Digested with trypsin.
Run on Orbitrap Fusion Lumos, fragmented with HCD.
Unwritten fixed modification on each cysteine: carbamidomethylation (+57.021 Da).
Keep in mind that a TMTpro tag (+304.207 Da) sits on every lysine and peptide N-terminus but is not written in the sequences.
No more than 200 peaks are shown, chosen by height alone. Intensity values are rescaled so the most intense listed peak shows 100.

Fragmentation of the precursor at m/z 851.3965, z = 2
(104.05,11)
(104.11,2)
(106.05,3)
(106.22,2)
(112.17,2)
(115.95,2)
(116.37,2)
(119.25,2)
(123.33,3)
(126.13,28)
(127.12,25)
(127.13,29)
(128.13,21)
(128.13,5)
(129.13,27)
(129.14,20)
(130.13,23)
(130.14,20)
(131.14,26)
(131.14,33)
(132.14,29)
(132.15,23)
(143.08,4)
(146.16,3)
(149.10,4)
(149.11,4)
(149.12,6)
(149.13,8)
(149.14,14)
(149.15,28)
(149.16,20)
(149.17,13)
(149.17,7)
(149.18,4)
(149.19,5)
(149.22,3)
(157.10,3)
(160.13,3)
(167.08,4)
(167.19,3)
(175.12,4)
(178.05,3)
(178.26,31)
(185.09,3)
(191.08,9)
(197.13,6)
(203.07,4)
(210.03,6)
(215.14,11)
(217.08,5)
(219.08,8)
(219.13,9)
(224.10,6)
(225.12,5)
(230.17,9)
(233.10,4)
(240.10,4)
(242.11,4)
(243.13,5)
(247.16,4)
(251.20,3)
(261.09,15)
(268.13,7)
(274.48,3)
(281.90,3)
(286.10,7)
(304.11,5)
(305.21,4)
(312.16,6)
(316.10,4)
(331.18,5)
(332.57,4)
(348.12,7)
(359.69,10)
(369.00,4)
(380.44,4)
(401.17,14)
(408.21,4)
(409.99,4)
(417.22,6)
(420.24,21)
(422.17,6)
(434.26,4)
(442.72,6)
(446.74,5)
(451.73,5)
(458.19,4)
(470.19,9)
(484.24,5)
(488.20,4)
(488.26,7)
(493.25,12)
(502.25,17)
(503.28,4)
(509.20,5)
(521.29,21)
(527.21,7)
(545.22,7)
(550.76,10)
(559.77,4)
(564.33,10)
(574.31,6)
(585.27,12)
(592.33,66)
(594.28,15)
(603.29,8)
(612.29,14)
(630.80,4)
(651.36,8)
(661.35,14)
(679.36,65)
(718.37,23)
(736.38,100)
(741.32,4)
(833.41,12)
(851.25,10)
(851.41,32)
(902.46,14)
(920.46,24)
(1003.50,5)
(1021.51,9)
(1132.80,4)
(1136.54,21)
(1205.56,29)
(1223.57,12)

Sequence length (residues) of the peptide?
The peptide is 14 residues long.

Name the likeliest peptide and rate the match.
1. DTASGPSTDSMELS: 99%

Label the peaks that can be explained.
106.05: y1
219.13: y2
420.24: b1
521.29: b2
592.33: b3
679.36: b4
736.38: b5
920.46: b7
1021.51: b8
1136.54: b9
1223.57: b10
503.28: b2-H2O
574.31: b3-H2O
661.35: b4-H2O
718.37: b5-H2O
902.46: b7-H2O
1003.50: b8-H2O
1205.56: b10-H2O
564.33: a3
651.36: a4
157.10: internal PS-CO
167.08: internal PS-H2O
185.09: internal PS
191.08: internal SM-CO
203.07: internal DS
215.14: internal EL-CO
217.08: internal TD
219.08: internal SM
224.10: internal SGP-H2O
225.12: internal EL-H2O
233.10: internal ME-CO
242.11: internal SGP
243.13: internal EL
261.09: internal ME
286.10: internal STD-H2O
304.11: internal STD
348.12: internal SME
401.17: internal PSTD
488.20: internal PSTDS
104.05: imm(M)
305.21: cleaved tag
126.13: tag reporter
127.12: tag reporter
127.13: tag reporter
128.13: tag reporter
128.13: tag reporter
129.13: tag reporter
129.14: tag reporter
130.13: tag reporter
130.14: tag reporter
131.14: tag reporter
131.14: tag reporter
132.14: tag reporter
132.15: tag reporter

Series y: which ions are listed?
y1 and y2.

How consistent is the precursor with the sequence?
Referenced to the computed m/z of 851.3941, the error is +2.9 ppm.